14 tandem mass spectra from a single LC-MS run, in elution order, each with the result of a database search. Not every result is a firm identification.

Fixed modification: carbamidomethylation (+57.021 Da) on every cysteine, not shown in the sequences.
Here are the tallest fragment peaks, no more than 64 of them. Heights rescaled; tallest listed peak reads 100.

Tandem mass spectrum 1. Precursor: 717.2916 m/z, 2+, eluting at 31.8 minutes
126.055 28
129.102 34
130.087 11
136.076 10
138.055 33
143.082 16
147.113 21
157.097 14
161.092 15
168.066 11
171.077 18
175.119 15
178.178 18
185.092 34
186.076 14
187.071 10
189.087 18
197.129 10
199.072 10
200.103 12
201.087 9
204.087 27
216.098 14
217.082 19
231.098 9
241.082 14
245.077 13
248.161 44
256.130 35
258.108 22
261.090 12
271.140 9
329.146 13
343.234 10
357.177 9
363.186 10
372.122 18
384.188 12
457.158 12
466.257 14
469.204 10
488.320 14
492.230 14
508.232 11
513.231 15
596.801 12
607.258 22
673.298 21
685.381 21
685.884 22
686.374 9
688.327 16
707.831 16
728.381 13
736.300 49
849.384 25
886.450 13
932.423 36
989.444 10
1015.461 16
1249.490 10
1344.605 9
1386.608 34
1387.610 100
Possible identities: {"STNTT[Phospho]IEDEDTK": 0.75, "STNT[Phospho]TIEDEDTK": 0.20}
The doubt is over which residue is modified.
Measured neutral mass: 1432.569 Da
Fragment annotation, taking the likeliest candidate: {"y1+": 147.113, "y2+": 248.161, "y3+": 363.186, "y4+": 492.230, "y5+": 607.258, "y6+": 736.300, "y7+": 849.384, "b2+": 189.087, "y1-H2O+": 129.102, "y1-NH3+": 130.087, "y8-H3PO4+": 932.423, "b2-H2O+": 171.077, "a2+": 161.092}

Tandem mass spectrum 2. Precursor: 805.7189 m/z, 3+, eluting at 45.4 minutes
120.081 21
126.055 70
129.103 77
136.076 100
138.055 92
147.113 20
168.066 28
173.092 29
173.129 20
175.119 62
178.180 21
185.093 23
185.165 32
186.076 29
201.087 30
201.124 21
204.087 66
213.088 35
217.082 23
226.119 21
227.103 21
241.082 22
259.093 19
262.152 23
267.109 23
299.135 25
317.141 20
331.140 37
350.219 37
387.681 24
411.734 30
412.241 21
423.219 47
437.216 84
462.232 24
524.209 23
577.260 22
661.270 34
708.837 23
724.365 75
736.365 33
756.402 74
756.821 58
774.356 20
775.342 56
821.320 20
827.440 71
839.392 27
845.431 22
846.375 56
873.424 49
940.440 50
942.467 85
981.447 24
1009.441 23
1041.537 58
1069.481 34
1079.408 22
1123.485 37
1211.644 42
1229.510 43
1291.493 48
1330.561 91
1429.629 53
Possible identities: {"VLHEAEGHIVTCETN[Deamidated]TGEVYR": 0.99}
Mass error: +7.3 ppm | Measured neutral mass: 2414.135 Da
Fragment annotation: {"y1+": 175.119, "y6+": 724.365, "y7+": 839.392, "y8+": 940.440, "y9+": 1069.481, "y10+": 1229.510, "y11+": 1330.561, "y12+": 1429.629, "b3+": 350.219, "b7+": 736.365, "b8+": 873.424, "b8++": 437.216, "a2+": 185.165, "a8+": 845.431, "imm(Y)": 136.076}

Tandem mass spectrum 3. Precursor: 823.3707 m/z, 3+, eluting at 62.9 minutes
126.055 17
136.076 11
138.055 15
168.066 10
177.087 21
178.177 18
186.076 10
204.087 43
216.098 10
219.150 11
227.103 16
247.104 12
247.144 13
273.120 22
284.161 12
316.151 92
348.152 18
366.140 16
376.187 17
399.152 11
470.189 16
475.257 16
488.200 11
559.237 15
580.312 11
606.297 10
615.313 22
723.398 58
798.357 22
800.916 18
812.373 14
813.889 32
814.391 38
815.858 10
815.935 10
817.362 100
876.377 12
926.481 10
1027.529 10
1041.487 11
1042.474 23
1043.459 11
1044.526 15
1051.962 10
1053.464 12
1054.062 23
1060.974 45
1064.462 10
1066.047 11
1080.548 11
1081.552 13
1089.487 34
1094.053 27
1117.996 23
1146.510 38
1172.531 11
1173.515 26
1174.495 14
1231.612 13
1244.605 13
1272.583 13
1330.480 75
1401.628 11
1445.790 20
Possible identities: {"KESESCDCLQGFQLTHSLGGGTG": 0.85, "something else": 0.15}
Mass error: +6.4 ppm | Measured neutral mass: 2467.090 Da | Peptide ends: one end was not made by the enzyme
Fragment annotation: {"y2+": 177.087, "y5+": 348.152, "y11+": 1027.529, "y13+": 1231.612, "b18++": 1060.974, "b19++": 1089.487, "b20++": 1117.996, "b21++": 1146.510, "y3-H2O+": 216.098, "y4-H2O+": 273.120, "y20-H2O++": 1053.464, "b18-H2O++": 1051.962, "precursor-H2O+++": 817.362}

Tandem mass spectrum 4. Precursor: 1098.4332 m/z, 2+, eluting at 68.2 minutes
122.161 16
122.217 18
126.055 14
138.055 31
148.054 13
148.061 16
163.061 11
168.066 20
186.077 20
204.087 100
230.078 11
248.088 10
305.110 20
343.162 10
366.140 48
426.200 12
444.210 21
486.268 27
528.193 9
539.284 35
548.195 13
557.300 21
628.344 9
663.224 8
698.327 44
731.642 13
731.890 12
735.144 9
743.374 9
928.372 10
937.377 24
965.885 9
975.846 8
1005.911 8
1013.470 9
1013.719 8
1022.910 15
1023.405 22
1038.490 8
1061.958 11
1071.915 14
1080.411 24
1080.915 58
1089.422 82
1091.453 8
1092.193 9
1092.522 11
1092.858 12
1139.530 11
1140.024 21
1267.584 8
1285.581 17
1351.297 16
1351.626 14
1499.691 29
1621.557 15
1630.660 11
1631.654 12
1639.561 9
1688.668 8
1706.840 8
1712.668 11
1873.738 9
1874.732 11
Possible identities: {"DNLTLWTSDQQ[Deamidated]DDDGGEGNN[Deamidated]": 0.35, "DNLTLWTSDQ[Deamidated]QDDDGGEGNN[Deamidated]": 0.20, "DNLTLWTSDQQ[Deamidated]DDDGGEGN[Deamidated]N": 0.20, "DNLTLWTSDQ[Deamidated]QDDDGGEGN[Deamidated]N": 0.15}
The doubt is over which residue is modified.
Measured neutral mass: 2194.852 Da
Fragment annotation, taking the likeliest candidate: {"y2+": 248.088, "y3+": 305.110, "y6+": 548.195, "y7+": 663.224, "y15+": 1639.561, "b2+": 230.078, "b3+": 343.162, "b4+": 444.210, "b5+": 557.300, "b6+": 743.374, "y15-H2O+": 1621.557, "b4-H2O+": 426.200, "b5-H2O+": 539.284, "b11-H2O+": 1285.581, "b14-H2O+": 1630.660, "b14-NH3+": 1631.654, "b15-NH3+": 1688.668, "b17-H2O+": 1873.738, "b17-NH3+": 1874.732, "precursor-H2O++": 1089.422}

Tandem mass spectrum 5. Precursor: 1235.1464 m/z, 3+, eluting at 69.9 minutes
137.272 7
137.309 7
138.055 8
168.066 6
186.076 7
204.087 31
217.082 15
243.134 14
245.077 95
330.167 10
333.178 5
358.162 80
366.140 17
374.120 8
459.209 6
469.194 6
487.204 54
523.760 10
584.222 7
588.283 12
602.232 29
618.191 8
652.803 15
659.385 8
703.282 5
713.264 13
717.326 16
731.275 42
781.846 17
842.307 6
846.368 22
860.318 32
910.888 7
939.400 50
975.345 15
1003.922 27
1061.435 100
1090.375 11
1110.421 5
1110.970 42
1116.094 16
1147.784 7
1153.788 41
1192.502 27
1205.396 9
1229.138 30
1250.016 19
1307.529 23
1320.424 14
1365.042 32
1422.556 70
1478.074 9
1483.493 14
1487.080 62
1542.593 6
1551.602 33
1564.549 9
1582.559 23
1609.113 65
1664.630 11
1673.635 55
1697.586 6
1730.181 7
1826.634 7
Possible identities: {"DEIQ[Deamidated]DEEDDDDYVDEGEEEEEEEEEGLRGEK": 0.99}
Mass error: +5.1 ppm | Taxon: Mus musculus | Measured neutral mass: 3702.417 Da
Fragment annotation: {"y3+": 333.178, "y6+": 659.385, "y9++": 523.760, "y10++": 588.283, "y11++": 652.803, "y12++": 717.326, "y13++": 781.846, "y14++": 846.368, "y15++": 910.888, "y16++": 939.400, "y17++": 1003.922, "y18++": 1061.435, "y19++": 1110.970, "y20++": 1192.502, "y21++": 1250.016, "y22++": 1307.529, "y23++": 1365.042, "y24++": 1422.556, "y25++": 1487.080, "y26++": 1551.602, "y27++": 1609.113, "y28++": 1673.635, "y28+++": 1116.094, "y29++": 1730.181, "y29+++": 1153.788, "b2+": 245.077, "b3+": 358.162, "b4+": 487.204, "b5+": 602.232, "b6+": 731.275, "b7+": 860.318, "b8+": 975.345, "b9+": 1090.375, "b10+": 1205.396, "b11+": 1320.424, "b12+": 1483.493, "b13+": 1582.559, "b14+": 1697.586, "b15+": 1826.634, "y25-H2O++": 1478.074, "y26-H2O++": 1542.593, "y28-H2O++": 1664.630, "b4-H2O+": 469.194, "b5-H2O+": 584.222, "b6-H2O+": 713.264, "b7-H2O+": 842.307, "b13-H2O+": 1564.549, "a2+": 217.082, "a3+": 330.167, "a4+": 459.209, "a6+": 703.282, "precursor-H2O+++": 1229.138, "internal EI": 243.134, "internal Q[Deamidated]DE": 374.120}

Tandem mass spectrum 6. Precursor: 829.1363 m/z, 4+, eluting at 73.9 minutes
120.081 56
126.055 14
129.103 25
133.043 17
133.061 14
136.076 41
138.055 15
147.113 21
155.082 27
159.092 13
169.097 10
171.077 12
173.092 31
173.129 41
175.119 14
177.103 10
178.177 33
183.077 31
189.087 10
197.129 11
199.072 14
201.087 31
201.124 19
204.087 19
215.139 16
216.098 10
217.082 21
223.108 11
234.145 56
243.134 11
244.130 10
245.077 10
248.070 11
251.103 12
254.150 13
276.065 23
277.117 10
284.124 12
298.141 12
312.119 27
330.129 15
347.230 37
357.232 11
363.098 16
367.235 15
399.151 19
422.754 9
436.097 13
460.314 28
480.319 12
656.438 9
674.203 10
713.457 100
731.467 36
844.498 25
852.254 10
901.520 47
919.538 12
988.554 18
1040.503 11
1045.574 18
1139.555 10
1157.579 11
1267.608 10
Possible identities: {"EAESCDCLQ[Deamidated]GFQLTHSLGGGTGSGMGTLLISK selected as M+1": 0.30, "EAESCDCLQGFQ[Deamidated]LTHSLGGGTGSGMGTLLISK selected as M+1": 0.25, "EAESCDCLQ[Deamidated]GFQ[Deamidated]LTHSLGGGTGSGMGTLLISK": 0.15, "EAESCDCLQ[Deamidated]GFQ[Deamidated]LTHSLGGGTGSGMGTLLLSK": 0.15, "something else": 0.15}
Measured neutral mass: 3312.516 Da (M+1 peak)
Fragment annotation, taking the likeliest candidate: {"y1+": 147.113, "y2+": 234.145, "y3+": 347.230, "y4+": 460.314, "y7+": 731.467, "y9+": 919.538, "b2+": 201.087, "b3+": 330.129, "b7+": 852.254, "y1-H2O+": 129.103, "y6-H2O+": 656.438, "y7-H2O+": 713.457, "y7-H2O++": 357.232, "y8-H2O+": 844.498, "y8-H2O++": 422.754, "y9-H2O+": 901.520, "y10-H2O+": 988.554, "y11-H2O+": 1045.574, "b2-H2O+": 183.077, "b3-H2O+": 312.119, "b4-H2O+": 399.151, "b6-H2O+": 674.203, "a2+": 173.092, "internal SL-CO": 173.129, "internal ES-CO": 189.087, "internal LT-H2O": 197.129, "internal ES-H2O": 199.072, "internal SL": 201.124, "internal LT": 215.139, "internal GGT": 216.098, "internal ES": 217.082, "internal LQ[Deamidated]": 243.134, "internal SC": 248.070, "internal CD": 276.065, "internal SCD": 363.098, "internal CDC": 436.097, "imm(F)": 120.081, "imm(C(cam))": 133.043}

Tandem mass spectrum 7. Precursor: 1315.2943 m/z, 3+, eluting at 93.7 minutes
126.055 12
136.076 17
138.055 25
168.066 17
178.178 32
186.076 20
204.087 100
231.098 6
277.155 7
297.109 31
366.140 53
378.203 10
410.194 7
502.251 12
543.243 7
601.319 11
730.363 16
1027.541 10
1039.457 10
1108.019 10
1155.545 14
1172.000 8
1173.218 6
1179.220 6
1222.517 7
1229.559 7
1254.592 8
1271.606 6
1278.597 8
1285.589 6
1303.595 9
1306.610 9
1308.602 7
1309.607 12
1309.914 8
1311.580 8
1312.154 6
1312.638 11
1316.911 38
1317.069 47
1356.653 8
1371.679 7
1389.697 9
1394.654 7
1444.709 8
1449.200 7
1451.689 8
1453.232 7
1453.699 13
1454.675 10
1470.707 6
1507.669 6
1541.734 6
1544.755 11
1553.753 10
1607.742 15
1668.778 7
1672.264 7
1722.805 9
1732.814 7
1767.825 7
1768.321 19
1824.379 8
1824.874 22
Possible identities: {"VSDTVVEPYNATLSVHQLVENTDETYSIDNEALYD": 0.90}
Mass error: +11.1 ppm | Measured neutral mass: 3942.861 Da | Peptide ends: one end was not made by the enzyme
Fragment annotation: {"y2+": 297.109, "y3+": 410.194, "y9+": 1039.457, "y28++": 1607.742, "y29++": 1672.264, "b5+": 502.251, "b6+": 601.319, "b7+": 730.363, "b13+": 1389.697, "b32++": 1767.825, "b33++": 1824.379, "b24-NH3++": 1312.638, "b28-NH3++": 1544.755, "precursor-NH3+++": 1309.607, "imm(Y)": 136.076, "b32++ isotope": 1768.321, "b33++ isotope": 1824.874}

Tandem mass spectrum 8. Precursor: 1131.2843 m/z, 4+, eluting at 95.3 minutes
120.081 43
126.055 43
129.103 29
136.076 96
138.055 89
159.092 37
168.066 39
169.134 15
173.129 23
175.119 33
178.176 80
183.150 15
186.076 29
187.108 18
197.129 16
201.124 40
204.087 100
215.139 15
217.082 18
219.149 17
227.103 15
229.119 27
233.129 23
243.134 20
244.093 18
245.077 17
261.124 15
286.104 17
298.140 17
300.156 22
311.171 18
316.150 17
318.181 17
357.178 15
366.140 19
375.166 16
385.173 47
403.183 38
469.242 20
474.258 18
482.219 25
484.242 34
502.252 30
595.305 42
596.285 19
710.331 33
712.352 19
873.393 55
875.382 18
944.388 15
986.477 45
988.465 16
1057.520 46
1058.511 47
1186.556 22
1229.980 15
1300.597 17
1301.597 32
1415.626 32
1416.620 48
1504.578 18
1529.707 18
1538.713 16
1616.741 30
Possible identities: {"VSDTVVEPYNATLSVHQLVENTDETYSIDN[Deamidated]EALYDICFR selected as M+1": 0.60, "VSDTVVEPYNATLSVHQ[Deamidated]LVENTDETYSIDN[Deamidated]EALYDICFR": 0.10, "VSDTVVEPYN[Deamidated]ATLSVHQLVENTDETYSIDN[Deamidated]EALYDICFR": 0.05, "VSDTVVEPYNATLSVHQLVEN[Deamidated]TDETYSIDN[Deamidated]EALYDICFR": 0.05, "something else": 0.20}
Measured neutral mass: 4521.108 Da (M+1 peak)
Fragment annotation, taking the likeliest candidate: {"y1+": 175.119, "y3+": 482.219, "y4+": 595.305, "y5+": 710.331, "y6+": 873.393, "y7+": 986.477, "y8+": 1057.520, "y9+": 1186.556, "y10+": 1301.597, "y11+": 1416.620, "y12+": 1529.707, "y13+": 1616.741, "b2+": 187.108, "b4+": 403.183, "b5+": 502.252, "b4-H2O+": 385.173, "b5-H2O+": 484.242, "b7-H2O+": 712.352, "a5+": 474.258, "internal DTV-H2O": 298.140, "internal DTV": 316.150, "internal PYN": 375.166, "imm(F)": 120.081, "imm(Y)": 136.076}

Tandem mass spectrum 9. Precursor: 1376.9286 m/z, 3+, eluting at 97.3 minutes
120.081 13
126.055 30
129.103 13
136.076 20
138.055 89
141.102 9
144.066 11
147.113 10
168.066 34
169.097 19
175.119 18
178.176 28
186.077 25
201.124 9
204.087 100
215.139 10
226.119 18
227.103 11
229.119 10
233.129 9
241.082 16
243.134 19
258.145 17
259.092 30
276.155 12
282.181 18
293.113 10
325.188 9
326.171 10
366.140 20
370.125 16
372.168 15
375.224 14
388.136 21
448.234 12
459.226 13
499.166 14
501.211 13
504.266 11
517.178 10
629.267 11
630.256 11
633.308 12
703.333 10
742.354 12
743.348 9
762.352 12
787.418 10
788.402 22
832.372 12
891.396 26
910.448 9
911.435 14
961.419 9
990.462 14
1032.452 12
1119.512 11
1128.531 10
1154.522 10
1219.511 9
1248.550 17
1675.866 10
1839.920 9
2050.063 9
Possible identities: {"GMQAMDGEVLLPALYEEEEEEEEEEEEVEEEQ[Deamidated]VEK selected as M+1": 0.90}
Taxon: Mus musculus | Measured neutral mass: 4127.764 Da (M+1 peak)
Fragment annotation: {"y1+": 147.113, "y2+": 276.155, "y3+": 375.224, "y4+": 504.266, "y5+": 633.308, "y6+": 762.352, "y7+": 891.396, "y8+": 990.462, "y9+": 1119.512, "y10+": 1248.550, "b10+": 1032.452, "y1-H2O+": 129.103, "y2-H2O+": 258.145, "imm(Y)": 136.076}

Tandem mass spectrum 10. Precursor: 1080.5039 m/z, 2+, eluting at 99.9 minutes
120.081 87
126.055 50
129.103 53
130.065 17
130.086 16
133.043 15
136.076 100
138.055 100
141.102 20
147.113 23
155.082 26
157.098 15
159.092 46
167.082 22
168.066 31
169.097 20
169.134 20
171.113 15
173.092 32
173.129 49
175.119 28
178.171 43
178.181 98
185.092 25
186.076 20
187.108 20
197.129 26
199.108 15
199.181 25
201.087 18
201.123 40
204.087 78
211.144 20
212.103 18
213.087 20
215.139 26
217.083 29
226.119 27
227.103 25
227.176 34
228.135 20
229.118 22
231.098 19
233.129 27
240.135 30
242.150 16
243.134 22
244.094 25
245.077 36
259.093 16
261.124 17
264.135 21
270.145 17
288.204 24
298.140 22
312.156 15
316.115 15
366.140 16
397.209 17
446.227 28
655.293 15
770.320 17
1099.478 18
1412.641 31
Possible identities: {"TAFDEAIAELDTLN[Deamidated]EESYK": 0.80, "something else": 0.20}
Measured neutral mass: 2158.993 Da
Fragment annotation: {"y1+": 147.113, "y3+": 397.209, "y5+": 655.293, "y6+": 770.320, "y9+": 1099.478, "y12+": 1412.641, "b2+": 173.092, "y1-H2O+": 129.103, "y1-NH3+": 130.086, "b2-H2O+": 155.082, "internal DEA": 316.115, "imm(F)": 120.081, "imm(Y)": 136.076}

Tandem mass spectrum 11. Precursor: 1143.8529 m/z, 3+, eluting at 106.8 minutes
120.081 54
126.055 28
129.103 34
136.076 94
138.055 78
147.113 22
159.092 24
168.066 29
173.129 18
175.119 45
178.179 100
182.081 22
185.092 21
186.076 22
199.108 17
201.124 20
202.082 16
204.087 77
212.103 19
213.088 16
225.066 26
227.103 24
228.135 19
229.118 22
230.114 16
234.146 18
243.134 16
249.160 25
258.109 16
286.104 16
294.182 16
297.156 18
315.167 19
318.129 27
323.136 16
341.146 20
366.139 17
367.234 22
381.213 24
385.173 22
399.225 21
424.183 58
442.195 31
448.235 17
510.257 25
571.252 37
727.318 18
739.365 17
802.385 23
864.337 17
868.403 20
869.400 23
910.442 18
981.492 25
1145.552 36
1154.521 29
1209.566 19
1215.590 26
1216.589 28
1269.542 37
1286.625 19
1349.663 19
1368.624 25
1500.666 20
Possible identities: {"SPLTICFPEYPGSN[Deamidated]TYEDAAAYIQ[Deamidated]TQFESK": 0.45, "something else": 0.55}
Measured neutral mass: 3428.537 Da
Fragment annotation: {"y1+": 147.113, "y2+": 234.146, "y4+": 510.257, "y6+": 739.365, "y7+": 868.403, "y8+": 981.492, "y10+": 1215.590, "y11+": 1286.625, "b2+": 185.092, "b4+": 399.225, "y1-H2O+": 129.103, "b4-H2O+": 381.213, "internal DAA": 258.109, "imm(F)": 120.081, "imm(Y)": 136.076, "y10+ isotope": 1216.589}

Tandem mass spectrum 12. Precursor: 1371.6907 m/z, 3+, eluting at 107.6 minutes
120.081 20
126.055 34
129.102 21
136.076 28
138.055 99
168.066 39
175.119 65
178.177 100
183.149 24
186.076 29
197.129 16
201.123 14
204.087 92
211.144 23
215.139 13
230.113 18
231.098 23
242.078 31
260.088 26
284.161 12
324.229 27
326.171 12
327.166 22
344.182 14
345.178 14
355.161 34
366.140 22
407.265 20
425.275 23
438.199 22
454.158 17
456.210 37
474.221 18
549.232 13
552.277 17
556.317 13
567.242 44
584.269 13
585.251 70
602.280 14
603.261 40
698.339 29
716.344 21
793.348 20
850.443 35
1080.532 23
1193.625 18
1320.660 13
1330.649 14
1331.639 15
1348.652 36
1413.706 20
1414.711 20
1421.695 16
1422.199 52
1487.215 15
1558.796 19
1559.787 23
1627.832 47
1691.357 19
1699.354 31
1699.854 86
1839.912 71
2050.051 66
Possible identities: {"N[Deamidated]GSITQ[Deamidated]IPILTMPNDDITHPIPDLTGYITEGQIYVDR": 0.85, "something else": 0.15}
Mass error: +4.9 ppm | Measured neutral mass: 4112.050 Da
Fragment annotation: {"y1+": 175.119, "y4+": 552.277, "y7+": 850.443, "y9+": 1080.532, "y10+": 1193.625, "y12+": 1413.706, "y14+": 1627.832, "y16+": 1839.912, "y18+": 2050.051, "y25++": 1421.695, "y26++": 1487.215, "y30++": 1699.354, "b3+": 260.088, "b5+": 474.221, "b6+": 603.261, "b7+": 716.344, "b3-H2O+": 242.078, "b4-H2O+": 355.161, "b5-H2O+": 456.210, "b6-H2O+": 585.251, "b7-H2O+": 698.339, "internal IPI": 324.229, "internal IPD": 326.171, "internal ITQ[Deamidated]": 344.182, "internal PILT": 425.275, "internal PILTM": 556.317, "imm(Y)": 136.076, "y12+ isotope": 1414.711, "y25++ isotope": 1422.199, "y30++ isotope": 1699.854}

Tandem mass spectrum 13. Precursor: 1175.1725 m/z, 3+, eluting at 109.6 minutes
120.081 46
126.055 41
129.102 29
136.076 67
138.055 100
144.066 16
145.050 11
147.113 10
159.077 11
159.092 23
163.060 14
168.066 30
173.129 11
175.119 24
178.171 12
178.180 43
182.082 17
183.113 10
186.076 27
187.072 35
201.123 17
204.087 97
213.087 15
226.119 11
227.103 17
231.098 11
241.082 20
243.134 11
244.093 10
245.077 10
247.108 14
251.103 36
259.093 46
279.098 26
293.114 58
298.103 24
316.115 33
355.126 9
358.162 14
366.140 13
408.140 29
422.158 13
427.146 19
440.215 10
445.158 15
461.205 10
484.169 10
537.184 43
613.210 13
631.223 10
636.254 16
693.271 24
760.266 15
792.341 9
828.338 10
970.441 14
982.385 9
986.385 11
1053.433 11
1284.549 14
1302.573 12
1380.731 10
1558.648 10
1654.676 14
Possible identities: {"Q[Deamidated]TFTGHESDINAICFFPN[Deamidated]GNAFATGSDDATCR": 0.40, "Q[Deamidated]TFTGHESDINAICFFPNGN[Deamidated]AFATGSDDATCR": 0.15, "something else": 0.45}
The doubt is over which residue is modified.
Measured neutral mass: 3522.496 Da
Fragment annotation, taking the likeliest candidate: {"y1+": 175.119, "y9+": 982.385, "y10+": 1053.433, "y16+": 1654.676, "b2+": 231.098, "b12+": 1302.573, "b2-H2O+": 213.087, "b4-H2O+": 461.205, "b9-H2O+": 986.385, "b12-H2O+": 1284.549, "b14-NH3+": 1558.648, "imm(F)": 120.081}

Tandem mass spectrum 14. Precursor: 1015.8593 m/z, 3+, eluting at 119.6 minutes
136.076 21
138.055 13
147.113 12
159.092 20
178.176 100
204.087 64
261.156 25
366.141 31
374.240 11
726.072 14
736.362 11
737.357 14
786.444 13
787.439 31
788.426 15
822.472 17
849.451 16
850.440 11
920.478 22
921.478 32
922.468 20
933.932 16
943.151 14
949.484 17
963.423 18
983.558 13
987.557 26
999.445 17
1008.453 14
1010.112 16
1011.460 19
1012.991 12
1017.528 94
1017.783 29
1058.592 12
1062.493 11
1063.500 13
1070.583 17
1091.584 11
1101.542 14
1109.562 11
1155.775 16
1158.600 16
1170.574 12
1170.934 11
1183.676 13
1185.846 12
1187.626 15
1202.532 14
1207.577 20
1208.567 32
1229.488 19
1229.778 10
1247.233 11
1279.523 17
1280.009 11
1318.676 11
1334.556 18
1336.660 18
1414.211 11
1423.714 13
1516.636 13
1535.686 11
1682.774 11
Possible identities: {"TVPPAVTGVTFLSGGQSEEEASINLN[Deamidated]AINK selected as M+1": 0.90}
Taxon: Mus musculus | Measured neutral mass: 3044.556 Da (M+1 peak)
Fragment annotation: {"y1+": 147.113, "y2+": 261.156, "y3+": 374.240, "y7+": 787.439, "y9+": 987.557, "y10+": 1058.592, "y11+": 1187.626, "b9+": 822.472, "b11+": 1070.583, "b12+": 1183.676, "y28-NH3++": 1414.211}

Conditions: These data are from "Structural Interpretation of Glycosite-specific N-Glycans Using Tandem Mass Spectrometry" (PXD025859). The sample: organism: Mus musculus; material: brain; treatment: sialidase. The digesting enzyme was trypsin. Acquisition details: instrument Orbitrap Fusion Lumos, fragmentation HCD.